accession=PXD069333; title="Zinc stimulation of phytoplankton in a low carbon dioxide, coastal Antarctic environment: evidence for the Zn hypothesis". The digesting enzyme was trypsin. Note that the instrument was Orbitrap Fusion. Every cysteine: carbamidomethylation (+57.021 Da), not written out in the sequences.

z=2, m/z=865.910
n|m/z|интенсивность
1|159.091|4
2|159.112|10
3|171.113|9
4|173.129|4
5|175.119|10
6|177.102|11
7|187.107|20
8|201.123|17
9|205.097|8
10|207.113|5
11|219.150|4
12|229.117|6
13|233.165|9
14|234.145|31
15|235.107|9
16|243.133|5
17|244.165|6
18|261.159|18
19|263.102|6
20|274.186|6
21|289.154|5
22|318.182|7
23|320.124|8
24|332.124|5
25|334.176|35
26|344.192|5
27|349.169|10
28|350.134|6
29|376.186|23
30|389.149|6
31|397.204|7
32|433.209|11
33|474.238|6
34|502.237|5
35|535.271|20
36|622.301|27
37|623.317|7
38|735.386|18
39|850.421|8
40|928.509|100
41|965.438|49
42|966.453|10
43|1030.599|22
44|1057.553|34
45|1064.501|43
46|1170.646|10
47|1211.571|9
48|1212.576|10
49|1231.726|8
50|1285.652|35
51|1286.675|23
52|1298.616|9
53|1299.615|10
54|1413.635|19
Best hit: IGFDSFVDDLSSVDSK
Probability correct: 0.99
Calculated mass: 1729.8047 Da
Share of listed intensity explained: 43%
Backbone bonds with an ion: 12 of 15
Cleavage: one end was not made by the enzyme
Order taken from the database: I1-G2, S12-V13, S15-K16
Annotation: 234.145 y2, 349.169 y3, 535.271 y5, 622.301 y6, 735.386 y7, 850.421 y8, 965.438 y9, 1064.501 y10, 1211.571 y11, 1298.616 y12, 1413.635 y13, 171.113 b2, 318.182 b3, 433.209 b4, 502.237 b5-18, 320.124 internal-GFD, 332.124 internal-FDS-18, 334.176 internal-SFV, 350.134 internal-FDS, 1212.576 y11 iso1, 1299.615 y12 iso1